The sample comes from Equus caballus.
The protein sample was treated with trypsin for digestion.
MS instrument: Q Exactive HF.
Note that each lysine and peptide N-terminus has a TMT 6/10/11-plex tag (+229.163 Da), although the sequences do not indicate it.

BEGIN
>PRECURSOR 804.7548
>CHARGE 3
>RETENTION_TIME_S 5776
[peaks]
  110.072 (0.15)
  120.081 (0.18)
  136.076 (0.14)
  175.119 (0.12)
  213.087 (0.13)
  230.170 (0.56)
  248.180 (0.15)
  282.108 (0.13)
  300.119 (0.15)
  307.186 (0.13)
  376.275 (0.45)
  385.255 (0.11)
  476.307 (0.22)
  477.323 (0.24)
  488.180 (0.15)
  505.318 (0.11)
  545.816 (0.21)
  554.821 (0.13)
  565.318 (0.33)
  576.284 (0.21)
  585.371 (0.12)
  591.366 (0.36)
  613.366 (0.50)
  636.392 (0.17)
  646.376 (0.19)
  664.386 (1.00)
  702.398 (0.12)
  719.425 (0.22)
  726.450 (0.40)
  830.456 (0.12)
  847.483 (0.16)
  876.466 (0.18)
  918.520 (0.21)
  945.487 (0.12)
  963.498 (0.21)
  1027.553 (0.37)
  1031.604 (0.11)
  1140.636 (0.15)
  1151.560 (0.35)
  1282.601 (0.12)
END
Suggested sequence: FTSVPDSMGMVLAQQNTK (0.99)
Formula: C99[13C]8H176N24[15N]2O32S2
Monoisotopic mass: 2411.2594 Da
Explained intensity: 65%
Protein: Nebulin (NEB, F6U1P4)
Position in protein: 1477-1494
Taxon: Equus caballus
Precursor neutral mass: 2411.243 Da
Residues the ladder does not order: F1-S3, P5-D6, M8-G9
Annotated peaks: 120.081 is imm F, 213.087 is int. PD, 230.170 is cleaved tag, 282.108 is int. PDS-18, 300.119 is int. PDS, 376.275 is y1, 477.323 is y2, 488.180 is int. PDSMG, 565.318 is b3, 591.366 is y3, 636.392 is a4, 646.376 is b4-18, 664.386 is b4, 702.398 is y4-17, 719.425 is y4, 830.456 is y5-17, 847.483 is y5, 876.466 is b6, 918.520 is y6, 945.487 is b7-18, 963.498 is b7, 1031.604 is y7, 1151.560 is b9, 1282.601 is b10